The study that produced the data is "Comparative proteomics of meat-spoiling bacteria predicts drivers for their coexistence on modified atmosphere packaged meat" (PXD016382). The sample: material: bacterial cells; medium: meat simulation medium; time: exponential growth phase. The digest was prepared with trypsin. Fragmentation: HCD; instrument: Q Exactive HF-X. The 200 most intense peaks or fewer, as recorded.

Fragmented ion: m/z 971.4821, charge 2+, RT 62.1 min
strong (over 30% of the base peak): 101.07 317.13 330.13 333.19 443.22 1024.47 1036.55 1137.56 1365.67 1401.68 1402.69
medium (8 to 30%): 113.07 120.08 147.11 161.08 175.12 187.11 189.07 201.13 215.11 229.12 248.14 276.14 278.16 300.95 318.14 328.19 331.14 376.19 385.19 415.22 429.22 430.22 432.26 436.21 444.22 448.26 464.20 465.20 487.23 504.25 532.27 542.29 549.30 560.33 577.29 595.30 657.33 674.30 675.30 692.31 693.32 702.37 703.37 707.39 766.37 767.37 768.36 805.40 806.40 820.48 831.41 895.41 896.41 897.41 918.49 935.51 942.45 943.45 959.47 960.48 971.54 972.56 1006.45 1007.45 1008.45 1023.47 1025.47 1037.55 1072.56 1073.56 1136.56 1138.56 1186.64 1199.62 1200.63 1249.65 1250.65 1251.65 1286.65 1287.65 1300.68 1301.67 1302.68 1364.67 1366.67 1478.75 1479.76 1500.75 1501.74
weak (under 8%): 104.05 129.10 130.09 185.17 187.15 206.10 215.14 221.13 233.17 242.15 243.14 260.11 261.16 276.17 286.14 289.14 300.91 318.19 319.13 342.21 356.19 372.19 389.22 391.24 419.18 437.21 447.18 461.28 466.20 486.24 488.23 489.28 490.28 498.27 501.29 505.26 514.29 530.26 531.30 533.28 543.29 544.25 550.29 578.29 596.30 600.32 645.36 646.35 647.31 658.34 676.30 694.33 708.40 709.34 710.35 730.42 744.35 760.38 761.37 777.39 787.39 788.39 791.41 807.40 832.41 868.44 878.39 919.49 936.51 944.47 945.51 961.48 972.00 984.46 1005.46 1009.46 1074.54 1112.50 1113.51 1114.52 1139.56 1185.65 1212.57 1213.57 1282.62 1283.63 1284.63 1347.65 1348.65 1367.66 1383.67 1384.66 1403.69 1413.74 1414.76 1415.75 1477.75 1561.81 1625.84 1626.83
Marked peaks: imm Q at 101.07 | imm M at 104.05 | imm F at 120.08 | y1-H2O at 129.10 | y1-NH3 at 130.09 | y1 at 147.11 | a2 at 161.08 | b2 at 189.07 | y2 at 278.16 | a3 at 289.14 | b3 at 317.13 | b3 isotope at 318.14 | int. LDL at 342.21 | int. FLD at 376.19 | int. QFL at 389.22 | y3 at 391.24 | a4 at 436.21 | a4 isotope at 437.21 | y4 at 448.26 | b4 at 464.20 | b4 isotope at 465.20 | int. FLDL at 489.28 | int. QFLD at 504.25 | int. QFLD isotope at 505.26 | y5-CH4SO at 531.30 | b5 at 577.29 | b5 isotope at 578.29 | y5 at 595.30 | y5 isotope at 596.30 | b6-H2O at 674.30 | b6-H2O isotope at 675.30 | b6-H2O 2nd isotope at 676.30 | b6 at 692.31 | b6 isotope at 693.32 | b6 2nd isotope at 694.33 | y7-CH4SO at 702.37 | y7-CH4SO isotope at 703.37 | y6 at 709.34 | y6 isotope at 710.35 | y7 at 766.37 | y7 isotope at 767.37 | b7-H2O at 787.39 | b7-H2O isotope at 788.39 | b7 at 805.40 | b7 isotope at 806.40 | b7 2nd isotope at 807.40 | y8-CH4SO at 831.41 | y8-CH4SO isotope at 832.41 | y15-NH3++ at 868.44 | y8-NH3 at 878.39 | y8 at 895.41 | y8 isotope at 896.41 | b8 at 918.49 | b8 isotope at 919.49 | y9-CH4SO at 959.47 | y9-CH4SO isotope at 960.48 | y9-CH4SO 2nd isotope at 961.48 | y9-H2O at 1005.46 | y9-NH3 at 1006.45 | y9-NH3 isotope at 1007.45 | y9-NH3 2nd isotope at 1008.45 | y9-NH3 3rd isotope at 1009.46 | y9 at 1023.47 | y9 isotope at 1024.47 | y9 2nd isotope at 1025.47 | y10-CH4SO at 1072.56 | y10-CH4SO isotope at 1073.56 | y10 at 1136.56 | y10 isotope at 1137.56 | y10 2nd isotope at 1138.56 | y10 3rd isotope at 1139.56 | y11-CH4SO at 1185.65 | y11 at 1249.65 | y11 isotope at 1250.65 | y11 2nd isotope at 1251.65 | y12-CH4SO at 1300.68 | y12-CH4SO isotope at 1301.67 | y12-CH4SO 2nd isotope at 1302.68 | y12-NH3 at 1347.65 | y12-NH3 isotope at 1348.65 | y12 at 1364.67 | y12 isotope at 1365.67 | y12 2nd isotope at 1366.67 | y12 3rd isotope at 1367.66 | y13 at 1477.75 | y13 isotope at 1478.75 | y13 2nd isotope at 1479.76
Likeliest peptide: GMQFLDLIQEGNM(ox)GLMK isolated at M+1 (0.90)
PTMs: oxidation on M13
Intensity explained: 49%
Bond coverage: 15 of 16
Observed mass: 1940.950 Da (M+1 peak)
Probable second peptide in the scan: DVDLVDSYTDIFQVGTR, charge 2, m/z 971.98; its peaks: y1 at 175.12 | b2 at 215.11 | y2 at 276.17 | b3 at 330.13 | y3 at 333.19 | y4 at 432.26 | b4 at 443.22 | b5 at 542.29 | y6 at 707.39 | b7 at 744.35 | y7 at 820.48 | y8 at 935.51 | y9 at 1036.55 | y10 at 1199.62 | y11 at 1286.65 | y12 at 1401.68 | y13 at 1500.75